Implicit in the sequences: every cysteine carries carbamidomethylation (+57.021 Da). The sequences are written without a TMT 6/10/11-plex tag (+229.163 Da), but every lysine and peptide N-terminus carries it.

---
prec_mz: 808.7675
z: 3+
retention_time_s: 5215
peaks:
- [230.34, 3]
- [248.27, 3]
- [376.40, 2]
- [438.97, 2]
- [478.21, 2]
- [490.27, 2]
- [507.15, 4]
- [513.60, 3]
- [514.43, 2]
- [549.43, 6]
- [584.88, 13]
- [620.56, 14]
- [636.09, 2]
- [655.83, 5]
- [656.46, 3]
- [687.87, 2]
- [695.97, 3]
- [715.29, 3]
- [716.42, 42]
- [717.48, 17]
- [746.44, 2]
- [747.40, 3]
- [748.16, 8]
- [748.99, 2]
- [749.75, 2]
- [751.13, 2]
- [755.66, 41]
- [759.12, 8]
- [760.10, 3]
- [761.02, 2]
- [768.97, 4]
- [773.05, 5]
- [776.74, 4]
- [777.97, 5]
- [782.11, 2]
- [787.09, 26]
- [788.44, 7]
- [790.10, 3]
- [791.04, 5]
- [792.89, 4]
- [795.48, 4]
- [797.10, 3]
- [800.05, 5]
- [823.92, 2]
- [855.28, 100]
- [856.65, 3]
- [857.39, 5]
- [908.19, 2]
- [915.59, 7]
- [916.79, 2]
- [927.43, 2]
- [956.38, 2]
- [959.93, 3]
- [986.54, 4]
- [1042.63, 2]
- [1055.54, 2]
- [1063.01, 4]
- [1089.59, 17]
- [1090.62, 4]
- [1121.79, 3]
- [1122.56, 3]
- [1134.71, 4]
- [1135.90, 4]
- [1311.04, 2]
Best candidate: EAGGPATAAAAAAAQAQAPEGGK
Conf.: probable, 90%
Chemical formula: C97[13C]8H172N28[15N]2O35
Error: -0.2 ppm
Bonds covered: 7 of 22
Protein's organism: Paratrimastix pyriformis
Matched peaks: y1 at 376.40 | y3 at 490.27 | b12++ at 584.88 | b13++ at 620.56 | y5 at 716.42 | y5 iso1 at 717.48 | b16++ at 755.66 | b7-H2O at 795.48 | b18++ at 855.28 | y7 at 915.59 | y7 iso1 at 916.79 | y8 at 986.54

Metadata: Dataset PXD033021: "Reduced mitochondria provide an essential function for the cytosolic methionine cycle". Species: Paratrimastix pyriformis. Conditions of this sample: material: cells; tmt channels: differential centrifugation subcellular fractions (LOPIT). Proteins were cut into peptides with trypsin. The measurements used Orbitrap Fusion as the mass spectrometer and CID for fragmentation. Fragment tolerance: 0.5 m/z.